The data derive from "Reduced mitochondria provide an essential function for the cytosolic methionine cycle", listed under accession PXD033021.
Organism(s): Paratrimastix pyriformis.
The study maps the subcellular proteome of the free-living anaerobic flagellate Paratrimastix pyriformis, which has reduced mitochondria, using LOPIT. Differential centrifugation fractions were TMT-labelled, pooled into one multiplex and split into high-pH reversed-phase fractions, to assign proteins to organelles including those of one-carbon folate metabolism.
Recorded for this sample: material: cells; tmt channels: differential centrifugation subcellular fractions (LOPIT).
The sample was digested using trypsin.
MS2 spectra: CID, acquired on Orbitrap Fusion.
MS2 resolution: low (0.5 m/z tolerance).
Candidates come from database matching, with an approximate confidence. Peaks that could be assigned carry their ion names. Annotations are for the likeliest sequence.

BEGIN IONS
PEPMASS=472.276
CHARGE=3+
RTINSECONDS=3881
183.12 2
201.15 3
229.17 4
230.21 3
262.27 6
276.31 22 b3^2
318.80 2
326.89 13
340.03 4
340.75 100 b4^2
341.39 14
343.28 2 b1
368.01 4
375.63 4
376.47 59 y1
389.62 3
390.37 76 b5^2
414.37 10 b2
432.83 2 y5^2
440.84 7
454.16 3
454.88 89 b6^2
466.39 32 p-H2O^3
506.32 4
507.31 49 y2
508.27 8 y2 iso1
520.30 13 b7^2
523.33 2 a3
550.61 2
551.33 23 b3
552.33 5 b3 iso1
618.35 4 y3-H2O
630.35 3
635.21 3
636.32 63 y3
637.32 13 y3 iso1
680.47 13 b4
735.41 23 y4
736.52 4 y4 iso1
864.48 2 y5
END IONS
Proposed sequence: [+229.1629]-LAHEVEMK[+229.1629]
Posterior probability: 0.99
Could also be: none found
Monoisotopic mass: 1413.8056 Da | Explained intensity: 88% | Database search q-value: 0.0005 | Protein: Pyruvate, phosphate dikinase (PPDK, A0SNX6) | Protein positions: 704-711 | Taxon: Paratrimastix pyriformis | Observed mass: 1413.806 Da | Order not shown by the fragments: none